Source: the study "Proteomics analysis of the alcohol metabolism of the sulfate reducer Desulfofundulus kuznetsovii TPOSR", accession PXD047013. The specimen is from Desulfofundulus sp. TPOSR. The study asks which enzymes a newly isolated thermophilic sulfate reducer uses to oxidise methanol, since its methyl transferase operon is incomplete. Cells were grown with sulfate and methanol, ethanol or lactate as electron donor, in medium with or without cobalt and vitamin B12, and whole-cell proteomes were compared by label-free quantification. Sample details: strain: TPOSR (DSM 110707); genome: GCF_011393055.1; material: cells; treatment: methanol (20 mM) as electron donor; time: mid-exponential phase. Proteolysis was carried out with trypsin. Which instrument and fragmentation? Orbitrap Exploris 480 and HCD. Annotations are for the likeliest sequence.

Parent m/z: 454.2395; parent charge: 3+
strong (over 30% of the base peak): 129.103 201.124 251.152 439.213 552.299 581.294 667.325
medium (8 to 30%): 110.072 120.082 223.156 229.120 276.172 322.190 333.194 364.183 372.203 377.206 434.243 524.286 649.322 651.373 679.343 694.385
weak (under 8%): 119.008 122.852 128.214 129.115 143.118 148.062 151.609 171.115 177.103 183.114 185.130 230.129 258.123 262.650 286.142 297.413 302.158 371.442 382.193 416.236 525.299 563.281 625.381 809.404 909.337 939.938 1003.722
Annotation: Imm-H (110.072), Imm-F (120.082), internal GI-CO (143.118), y1 (148.062), internal GI (171.115), internal ID-CO (201.124), a2 (223.156), internal ID (229.120), b2 (251.152), internal FK (276.172), internal GID (286.142), internal GFK (333.194), b3-H2O (364.183), y3 (377.206), b3 (382.193), internal GFKT (434.243), b4 (439.213), b5 (552.299), y5-H2O (563.281), y5 (581.294), b6-H2O (649.322), b6 (667.325), y6 (694.385), y7 (809.404)
Proposed sequence: HLMGIDLGFKTE (confidence 0.99)
Molecular formula: C61H97N15O18S
Monoisotopic mass: 1359.6857 Da
Matched intensity: 66%
Backbone bonds with an ion: 8 of 11
Precursor neutral mass: 1359.697 Da